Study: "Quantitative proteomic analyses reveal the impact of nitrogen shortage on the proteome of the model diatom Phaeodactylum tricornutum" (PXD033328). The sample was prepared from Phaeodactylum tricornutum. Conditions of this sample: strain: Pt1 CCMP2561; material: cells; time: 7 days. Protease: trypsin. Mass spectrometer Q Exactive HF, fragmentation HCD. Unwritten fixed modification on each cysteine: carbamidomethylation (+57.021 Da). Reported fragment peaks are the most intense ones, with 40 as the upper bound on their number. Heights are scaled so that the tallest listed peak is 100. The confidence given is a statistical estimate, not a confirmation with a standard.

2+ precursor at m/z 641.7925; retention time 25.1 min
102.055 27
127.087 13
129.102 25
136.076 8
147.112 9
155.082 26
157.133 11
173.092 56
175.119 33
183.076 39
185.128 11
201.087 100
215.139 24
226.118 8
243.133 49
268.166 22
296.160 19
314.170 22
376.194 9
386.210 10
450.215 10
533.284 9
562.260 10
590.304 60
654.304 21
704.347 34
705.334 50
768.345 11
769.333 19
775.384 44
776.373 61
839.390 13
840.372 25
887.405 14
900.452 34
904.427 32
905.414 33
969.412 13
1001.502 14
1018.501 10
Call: EALEAN[Deamidated]GFQM[Oxidation]R (0.98)
PTMs: deamidation on N6 and oxidation on M10
Molecular formula: C53H83N15O20S
Calculated monoisotopic mass: 1281.5660 Da
Precursor mass error: +3.5 ppm
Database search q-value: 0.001
Protein: CSD domain-containing protein (PHATRDRAFT_47905, B7G5B5)
Protein's organism: Phaeodactylum tricornutum
Residues the ladder does not order: E1-A2, G7-F8, Q9-M10
Identified fragments:
102.055 27 a1
127.087 13 unassigned
129.102 25 unassigned
136.076 8 unassigned
147.112 9 unassigned
155.082 26 unassigned
157.133 11 unassigned
173.092 56 a2
175.119 33 y1
183.076 39 b2-H2O
185.128 11 unassigned
201.087 100 b2
215.139 24 unassigned
226.118 8 unassigned
243.133 49 unassigned
268.166 22 unassigned
296.160 19 b3-H2O
314.170 22 b3
376.194 9 unassigned
386.210 10 unassigned
450.215 10 y3
533.284 9 y4-CH4SO
562.260 10 unassigned
590.304 60 y5-CH4SO
654.304 21 y5
704.347 34 unassigned
705.334 50 y6-CH4SO
768.345 11 unassigned
769.333 19 y6
775.384 44 unassigned
776.373 61 y7-CH4SO
839.390 13 unassigned
840.372 25 y7
887.405 14 unassigned
900.452 34 unassigned
904.427 32 unassigned
905.414 33 y8-CH4SO
969.412 13 y8
1001.502 14 unassigned
1018.501 10 y9-CH4SO